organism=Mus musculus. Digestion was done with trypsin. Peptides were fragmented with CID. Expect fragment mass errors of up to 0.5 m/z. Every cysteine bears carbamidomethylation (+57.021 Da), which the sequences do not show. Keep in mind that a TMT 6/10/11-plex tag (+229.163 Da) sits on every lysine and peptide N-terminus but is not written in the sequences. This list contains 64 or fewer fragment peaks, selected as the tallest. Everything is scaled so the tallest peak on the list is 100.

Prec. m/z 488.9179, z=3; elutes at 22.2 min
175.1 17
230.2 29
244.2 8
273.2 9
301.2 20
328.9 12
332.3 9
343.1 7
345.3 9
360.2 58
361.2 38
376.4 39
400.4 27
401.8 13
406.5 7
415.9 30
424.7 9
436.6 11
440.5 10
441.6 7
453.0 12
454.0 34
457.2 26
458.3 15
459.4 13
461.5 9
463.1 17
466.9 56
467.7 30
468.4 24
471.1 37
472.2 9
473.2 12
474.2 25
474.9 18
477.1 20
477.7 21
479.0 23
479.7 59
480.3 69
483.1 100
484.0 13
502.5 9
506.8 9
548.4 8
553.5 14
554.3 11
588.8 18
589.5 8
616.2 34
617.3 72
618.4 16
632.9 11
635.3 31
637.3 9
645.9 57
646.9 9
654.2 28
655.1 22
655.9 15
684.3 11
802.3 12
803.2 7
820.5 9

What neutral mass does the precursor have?
Subtract 1.00728 from the m/z and multiply the result by 3: 1463.732 Da.

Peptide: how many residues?
10 residues.

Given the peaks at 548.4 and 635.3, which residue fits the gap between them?
They sit 86.9 apart, and that matches serine (S) (residue mass 87.0).

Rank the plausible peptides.
1. REWESSTANR - fairly high

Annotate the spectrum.
175.1: y(1)+
360.2: y(3)+
548.4: y(5)+
635.3: y(6)+
415.9: b(4)++
553.5: b(7)++
588.8: b(8)++
645.9: b(9)++
343.1: y(3)-NH3+
483.1: precursor-H2O+++

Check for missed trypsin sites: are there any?
The number of missed sites is 1: after R1.